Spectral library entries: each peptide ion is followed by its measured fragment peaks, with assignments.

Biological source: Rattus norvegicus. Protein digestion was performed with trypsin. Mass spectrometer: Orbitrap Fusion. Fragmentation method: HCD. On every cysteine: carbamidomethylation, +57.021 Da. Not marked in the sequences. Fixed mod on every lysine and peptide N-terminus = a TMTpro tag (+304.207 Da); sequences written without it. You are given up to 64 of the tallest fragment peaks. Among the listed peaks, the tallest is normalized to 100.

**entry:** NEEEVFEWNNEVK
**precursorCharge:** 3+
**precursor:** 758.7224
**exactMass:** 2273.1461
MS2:
• 451.3199|100 [y1]
• 806.3848|76 [b4]
• 159.0917|70 [imm(W)]
• 550.3883|52 [y2]
• 905.4532|51 [b5]
• 120.0808|38 [imm(F)]
• 1181.5636|25 [b7]
• 677.3423|23 [b3]
• 1052.5214|17 [b6]
• 305.2144|17 [cleaved tag]
• 230.1702|16
• 548.3000|15 [b2]
• 679.4305|14 [y3]
• 793.4738|13 [y4]
• 419.2574|13 [b1]
• 173.4996|12
• 284.1030|11
• 277.1183|11 [FE internal]
• 778.3899|11 [a4]
• 388.2879|10
• 907.5157|8 [y5]
• 877.4583|8 [a5]
• 301.1295|8 [WN internal]
• 358.1356|7 [NNE internal]
• 890.4899|7 [y5-NH3]
• 229.0932|6 [NN internal]
• 298.1186|6
• 453.2301|6
• 1361.8204|6
• 270.1236|5
• 233.1804|5
• 661.4205|5 [y3-H2O]
• 244.0927|5 [NE internal]
• 249.1234|5 [FE-CO internal]
• 341.1093|5
• 339.1748|4
• 212.0666|4
• 398.1458|4
• 232.1770|4
• 403.6961|4
• 649.3475|4 [a3]
• 170.0601|3
• 381.1194|3
• 226.0822|3 [NE-H2O internal]
• 175.1190|3
• 323.2249|3
• 527.1885|3
• 288.1342|3
• 776.4476|3 [y4-NH3]
• 544.2151|3 [EWNN internal]
• 187.0866|3
• 708.4581|3
• 1154.5712|3
• 1024.5266|3 [a6]
• 532.3409|2
• 219.1491|2
• 259.0923|2 [EE internal]
• 159.0764|2
• 184.0718|2
• 461.3041|2
• 183.1128|2
• 686.4236|2
• 412.1614|2
• 1076.5686|2 [y6-NH3]
Confidence: confident, 99%